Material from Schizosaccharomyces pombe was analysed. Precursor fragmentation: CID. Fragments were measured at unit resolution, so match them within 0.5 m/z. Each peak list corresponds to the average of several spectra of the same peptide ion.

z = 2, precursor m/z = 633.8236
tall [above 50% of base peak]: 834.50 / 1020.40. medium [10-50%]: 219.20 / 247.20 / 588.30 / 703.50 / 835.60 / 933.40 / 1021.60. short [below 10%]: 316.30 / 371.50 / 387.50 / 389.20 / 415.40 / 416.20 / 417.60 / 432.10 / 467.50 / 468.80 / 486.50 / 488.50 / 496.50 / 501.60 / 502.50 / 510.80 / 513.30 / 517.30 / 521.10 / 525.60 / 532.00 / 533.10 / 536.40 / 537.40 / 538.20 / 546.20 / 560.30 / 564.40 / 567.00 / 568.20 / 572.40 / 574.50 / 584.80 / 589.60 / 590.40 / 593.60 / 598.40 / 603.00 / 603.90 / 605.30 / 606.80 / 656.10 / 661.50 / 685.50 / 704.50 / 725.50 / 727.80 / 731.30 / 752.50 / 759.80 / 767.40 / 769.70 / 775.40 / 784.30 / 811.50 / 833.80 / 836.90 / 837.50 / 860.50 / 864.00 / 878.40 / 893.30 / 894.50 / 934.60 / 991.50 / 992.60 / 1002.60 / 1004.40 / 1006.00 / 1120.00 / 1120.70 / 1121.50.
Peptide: FVSVMDAQLEK (0.99)
Modifications: none
Calculated mass: 1265.6326 Da
Explained intensity: 68%
Bonds covered: 9 of 10
Species: Schizosaccharomyces pombe
Ions assigned:
a2: 219.20
b2: 247.20
b3-H2O: 316.30
y3: 389.20
b4-H2O: 415.40
b4-H2O+i: 416.20
y9^2: 510.80
y4: 517.30
b5-H2O: 546.20
b5: 564.40
y5: 588.30
y6: 703.50
y6+i: 704.50
y7: 834.50
y7+i: 835.60
b8: 878.40
y8: 933.40
y8+i: 934.60
b9: 991.50
y9-H2O: 1002.60
y9: 1020.40
y9+i: 1021.60
b10: 1120.70
b10+i: 1121.50